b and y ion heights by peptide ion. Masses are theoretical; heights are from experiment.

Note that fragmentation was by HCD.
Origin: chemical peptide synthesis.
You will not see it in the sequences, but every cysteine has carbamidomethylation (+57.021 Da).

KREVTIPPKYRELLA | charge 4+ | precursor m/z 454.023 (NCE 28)
543.819,100 = y9²⁺
537.651,42 = b13³⁺
575.345,32 = b14³⁺
364.227,17 = b6²⁺
727.446,16 = b6
495.293,10 = y8²⁺
412.753,9 = b7²⁺
764.430,9 = y6
203.139,8 = y2
600.361,7 = y10²⁺
362.882,7 = y9³⁺
499.956,6 = b12³⁺
445.266,6 = y4
614.362,5 = b5
461.279,4 = b8²⁺
805.972,4 = b13²⁺
650.885,3 = y11²⁺
307.685,3 = b5²⁺
989.578,3 = y8
601.367,3 = y5
513.314,3 = b4
257.161,2 = b4²⁺
525.327,2 = b9²⁺
892.525,2 = y7
350.554,2 = b9³⁺
414.246,1 = b3
382.719,1 = y6²⁺
700.419,1 = y12²⁺
456.942,1 = b11³⁺
1086.631,1 = y9
207.627,1 = b3²⁺

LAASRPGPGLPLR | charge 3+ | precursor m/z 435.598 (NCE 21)
560.833,100 = y11²⁺
596.352,57 = b6
185.128,13 = b2
525.314,8 = y10²⁺
385.256,2 = y3
256.166,1 = b3
481.798,1 = y9²⁺
806.488,1 = y8
326.711,1 = y6²⁺
193.132,1 = y3²⁺
403.748,1 = y8²⁺
460.769,1 = b10²⁺
175.119,1 = y1
555.361,1 = y5
404.227,1 = b9²⁺
653.373,1 = b7
250.153,1 = b5²⁺
499.299,1 = b5
652.414,1 = y6
920.531,1 = b10
298.679,1 = b6²⁺
375.716,1 = b8²⁺
709.436,1 = y7
343.198,1 = b4
1017.584,1 = b11
498.340,1 = y4
565.838,1 = b12²⁺
327.190,1 = b7²⁺

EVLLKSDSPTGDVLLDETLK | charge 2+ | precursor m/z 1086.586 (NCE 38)
229.118,100 = b2
342.202,56 = b3
605.314,20 = y5
831.482,15 = y7
490.287,15 = y4
1300.699,15 = y12
147.113,14 = y1
718.398,14 = y6
930.551,13 = y8
260.197,12 = y2
361.245,12 = y3
1387.731,8 = y13
1589.791,7 = y15
670.413,6 = b6
1242.621,6 = b12
1102.599,6 = y10
455.286,5 = b4
1203.647,3 = y11
859.446,3 = y16²⁺
621.814,2 = b12²⁺
785.440,2 = b7
1341.690,2 = b13
1045.578,2 = y9

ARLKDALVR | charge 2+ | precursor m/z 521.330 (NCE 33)
175.119,100 = y1
458.309,86 = y4
584.352,70 = b5
867.541,24 = b8
814.515,21 = y7
573.336,17 = y5
768.473,12 = b7
701.430,9 = y6
228.146,9 = b2

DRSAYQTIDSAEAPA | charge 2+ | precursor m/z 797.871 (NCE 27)
187.108,100 = y2
1408.634,31 = b13
258.145,14 = y3
1337.597,11 = b12
935.458,10 = b8
1050.485,7 = b9
721.326,6 = b6
669.302,6 = b12²⁺
569.262,5 = b10²⁺
822.374,4 = b7
593.268,4 = b5
1208.554,3 = b11
1137.517,3 = b10
468.233,2 = b8²⁺
525.746,2 = b9²⁺
704.821,2 = b13²⁺
604.781,2 = b11²⁺
430.204,2 = b4
411.691,1 = b7²⁺
387.187,1 = y4
458.225,1 = y5
545.257,1 = y6

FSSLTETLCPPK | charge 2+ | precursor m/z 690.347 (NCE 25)
945.471,100 = y8
341.218,93 = y3
844.423,52 = y7
1145.587,38 = y10
715.381,35 = y6
501.249,28 = y4
235.108,26 = b2
1058.555,19 = y9
614.333,14 = y5
322.140,13 = b3
1232.619,11 = y11
1039.476,8 = b9
473.239,8 = y8²⁺
536.271,7 = b5
435.224,7 = b4
244.166,7 = y2
573.297,7 = y10²⁺
879.446,4 = b8
616.813,4 = y11²⁺
665.314,4 = b6
529.781,3 = y9²⁺
147.113,3 = y1
766.362,2 = b7
1136.529,1 = b10

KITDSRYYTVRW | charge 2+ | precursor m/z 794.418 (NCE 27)
565.791,100 = y8²⁺
692.373,33 = b11²⁺
458.261,9 = b4
887.441,5 = y6
673.828,4 = y10²⁺
1130.574,4 = y8
623.304,3 = y9²⁺
730.370,3 = y11²⁺
205.097,3 = y1
724.378,3 = y5
564.788,2 = b9²⁺
242.186,2 = b2
614.322,2 = b10²⁺
361.198,2 = y2
460.267,2 = y3
1227.637,2 = b10
561.314,2 = y4
522.275,1 = y7²⁺
1027.521,1 = b8

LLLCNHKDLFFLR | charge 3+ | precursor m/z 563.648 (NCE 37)
175.119,100 = y1
810.451,49 = y6
938.546,42 = y7
227.175,33 = b2
695.424,26 = y5
731.885,23 = y11²⁺
675.343,21 = y10²⁺
788.427,20 = y12²⁺
582.340,17 = y4
435.271,16 = y3
1075.605,16 = y8
595.327,15 = y9²⁺
538.306,13 = y8²⁺
1189.648,12 = y9
288.203,11 = y2

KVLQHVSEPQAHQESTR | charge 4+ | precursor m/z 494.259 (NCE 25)
635.295,100 = y11²⁺
527.257,68 = y9²⁺
615.978,62 = y16³⁺
582.955,38 = y15³⁺
606.372,31 = b5
353.224,23 = b6²⁺
303.690,21 = b5²⁺
684.829,21 = y12²⁺
502.575,14 = y13³⁺
620.300,14 = y5
461.261,10 = b8²⁺
492.241,8 = y4
452.246,8 = b12³⁺
753.358,6 = y13²⁺
591.779,6 = y10²⁺
456.888,5 = y12³⁺
494.932,5 = b13³⁺
379.183,4 = y6²⁺
396.740,4 = b7²⁺
757.359,4 = y6
351.841,4 = y9³⁺
828.396,3 = y7
363.199,3 = y3
609.336,3 = b11²⁺
545.261,3 = y14³⁺
677.865,3 = b12²⁺
469.313,2 = b4
414.702,2 = y7²⁺
573.817,2 = b10²⁺
537.946,2 = b14³⁺
310.654,2 = y5²⁺
1053.507,2 = y9
228.171,2 = b2
478.731,1 = y8²⁺
175.119,1 = y1
921.515,1 = b8
705.441,1 = b6
341.255,1 = b3
509.788,1 = b9²⁺
956.454,1 = y8
817.388,1 = y14²⁺
276.167,1 = y2

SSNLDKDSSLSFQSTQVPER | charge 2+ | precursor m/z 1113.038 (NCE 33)
401.214,100 = y3
1178.580,58 = y10
1580.755,28 = y14
1091.548,25 = y9
760.347,23 = b7
1291.664,23 = y11
1465.728,23 = y13
944.480,22 = y8
1378.696,21 = y12
912.442,19 = y16²⁺
729.389,18 = y6
500.283,18 = y4
816.421,11 = y7
854.929,11 = y15²⁺
517.225,10 = b5
289.114,10 = b3
402.198,10 = b4
175.119,8 = y1
1069.522,7 = y19²⁺
1047.495,7 = b10
628.341,7 = y5
175.071,5 = b2